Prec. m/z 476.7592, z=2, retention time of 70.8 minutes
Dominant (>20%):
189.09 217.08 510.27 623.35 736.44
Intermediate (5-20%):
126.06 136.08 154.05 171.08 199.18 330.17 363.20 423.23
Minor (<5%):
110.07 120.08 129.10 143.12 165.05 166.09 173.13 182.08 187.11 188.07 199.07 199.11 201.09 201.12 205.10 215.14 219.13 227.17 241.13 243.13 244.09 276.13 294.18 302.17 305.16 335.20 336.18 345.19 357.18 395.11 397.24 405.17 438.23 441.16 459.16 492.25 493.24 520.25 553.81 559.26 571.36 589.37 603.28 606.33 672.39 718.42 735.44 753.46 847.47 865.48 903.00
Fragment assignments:
mz,ion
120.08,imm(F)
166.09,y1
173.13,internal IS-CO
189.09,a2
199.07,b2-H2O
199.18,internal LI-CO
201.12,internal IS
215.14,internal EL-CO
217.08,b2
227.17,internal LI
243.13,internal EL
302.17,a3
305.16,y2-NH3
330.17,b3
345.19,internal STR
423.23,y3
492.25,y4-H2O
493.24,y4-NH3
510.27,y4
606.33,y5-NH3
623.35,y5
718.42,y6-H2O
736.44,y6
847.47,y7-H2O
865.48,y7
ID: SELISTRF (99%)
Formula: C42H69N11O14 | Theoretical neutral mass: 951.5025 Da | Error: +1.4 ppm | Bond coverage: 6 of 7 | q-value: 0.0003 | Protein: Protein yippee-like 5 (YPEL5, P62699) | Protein's organism: Homo sapiens | Measured neutral mass: 951.504 Da | Residues the ladder does not order: T6-R7

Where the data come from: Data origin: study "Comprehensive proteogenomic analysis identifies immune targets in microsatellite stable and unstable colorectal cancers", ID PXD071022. Sample: Homo sapiens. Sample details: material: primary tumor tissue (large intestine); clinical group: colorectal adenocarcinoma; extract: HLA class I peptides (W6/32 immunoprecipitation). Protease treatment was omitted before the peptides were measured. MS instrument: Orbitrap Ascend.